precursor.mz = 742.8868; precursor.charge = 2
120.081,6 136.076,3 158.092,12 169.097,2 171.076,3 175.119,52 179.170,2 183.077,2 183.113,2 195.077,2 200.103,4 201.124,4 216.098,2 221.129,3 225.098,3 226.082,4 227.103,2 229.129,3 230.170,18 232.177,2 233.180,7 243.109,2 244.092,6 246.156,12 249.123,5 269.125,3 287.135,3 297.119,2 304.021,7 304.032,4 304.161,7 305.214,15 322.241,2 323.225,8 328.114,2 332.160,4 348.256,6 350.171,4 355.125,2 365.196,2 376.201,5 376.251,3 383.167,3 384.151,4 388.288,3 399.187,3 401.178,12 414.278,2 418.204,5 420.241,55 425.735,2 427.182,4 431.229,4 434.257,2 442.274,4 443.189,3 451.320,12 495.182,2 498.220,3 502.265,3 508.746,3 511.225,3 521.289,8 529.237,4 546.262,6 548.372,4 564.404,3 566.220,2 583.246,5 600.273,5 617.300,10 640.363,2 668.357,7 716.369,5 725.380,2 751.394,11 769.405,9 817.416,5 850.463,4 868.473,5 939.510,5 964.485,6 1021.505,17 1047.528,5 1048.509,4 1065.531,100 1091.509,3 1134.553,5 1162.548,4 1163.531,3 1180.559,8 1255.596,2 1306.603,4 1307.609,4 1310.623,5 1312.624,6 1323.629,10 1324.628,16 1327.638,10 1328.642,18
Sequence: [TMTpro]-N[Deamidated]TFTVAQNER
Estimated confidence: 99%
Modifications: a TMTpro tag on the N-terminus and deamidation on N1 | Formula: C57[13C]7H102N16[15N]2O22 | Monoisotopic mass: 1483.7592 Da | Error: -0.1 ppm | Explained intensity: 58% | Bond coverage: 9 of 9 | Observed mass: 1483.759 Da | Order not shown by the fragments: none
Interpreted peaks: {"120.081": "immonium F", "158.092": "y1-NH3", "175.119": "y1", "183.113": "int. TV-H2O", "200.103": "int. AQ", "201.124": "int. TV", "216.098": "int. NE-CO", "221.129": "int. TF-CO", "226.082": "int. NE-H2O", "243.109": "int. QN", "244.092": "int. NE", "249.123": "int. TF", "287.135": "y2-NH3", "304.161": "y2", "305.214": "whole tag", "350.171": "y6-NH3²⁺", "401.178": "y3-NH3", "418.204": "y3", "420.241": "b1", "443.189": "int. AQNE", "521.289": "b2", "529.237": "y4-NH3", "546.262": "y4", "600.273": "y5-NH3", "617.300": "y5", "640.363": "a3", "668.357": "b3", "716.369": "y6", "751.394": "b4-H2O", "769.405": "b4", "817.416": "y7", "850.463": "b5-H2O", "868.473": "b5", "939.510": "b6", "964.485": "y8", "1047.528": "y9-H2O", "1048.509": "y9-NH3", "1065.531": "y9"}

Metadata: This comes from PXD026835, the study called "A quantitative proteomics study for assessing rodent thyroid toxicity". Origin (species): Rattus norvegicus. Conditions of this sample: strain: Wistar (RjHan:WI), male; material: liver; fraction: 2. Proteolysis: trypsin. MS/MS on Q Exactive HF, fragmentation by HCD.